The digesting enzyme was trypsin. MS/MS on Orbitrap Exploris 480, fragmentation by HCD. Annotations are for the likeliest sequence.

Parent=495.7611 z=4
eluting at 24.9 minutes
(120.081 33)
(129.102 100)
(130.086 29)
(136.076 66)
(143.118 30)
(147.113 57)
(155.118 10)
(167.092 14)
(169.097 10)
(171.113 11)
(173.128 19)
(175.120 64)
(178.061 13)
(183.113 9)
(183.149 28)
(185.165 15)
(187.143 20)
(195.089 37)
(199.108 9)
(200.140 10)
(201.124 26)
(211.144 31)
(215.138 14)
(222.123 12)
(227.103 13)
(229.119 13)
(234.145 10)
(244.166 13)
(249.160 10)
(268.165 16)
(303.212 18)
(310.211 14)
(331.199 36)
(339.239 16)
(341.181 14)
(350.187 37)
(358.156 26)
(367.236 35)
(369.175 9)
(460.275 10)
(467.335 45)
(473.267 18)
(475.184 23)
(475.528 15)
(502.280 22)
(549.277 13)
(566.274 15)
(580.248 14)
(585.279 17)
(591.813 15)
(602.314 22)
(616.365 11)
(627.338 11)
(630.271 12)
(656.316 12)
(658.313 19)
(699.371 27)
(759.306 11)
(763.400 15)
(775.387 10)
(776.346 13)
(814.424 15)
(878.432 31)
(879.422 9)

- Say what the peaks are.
  129.102 (y(1)-H2O); 147.113 (y(1)); 350.187 (y(7)(2+)); 331.199 (y(3)); 130.086 (y(1)-NH3); 699.371 (y(7)); 602.314 (y(6)); 473.267 (y(5)); 585.279 (y(6)-NH3); 339.239 (internal-KPL); 341.181 (y(7)-H2O(2+)); 549.277 (b(9)(2+)); 630.271 (b(5)); 759.306 (b(6)); 234.145 (y(2)); 369.175 (internal-APEA)

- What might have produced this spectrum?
  M[Oxidation]RNPDEKPLIAPEAAPSK
Confidence: 99%

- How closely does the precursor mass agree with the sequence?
  With a calculated m/z of 495.7609, the error comes to +0.3 ppm.

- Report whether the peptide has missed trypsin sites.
  Total missed: 1 (after R2).

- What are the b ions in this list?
  b5, b6 and b9.

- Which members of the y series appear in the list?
  y1, y2, y3, y5, y6 and y7.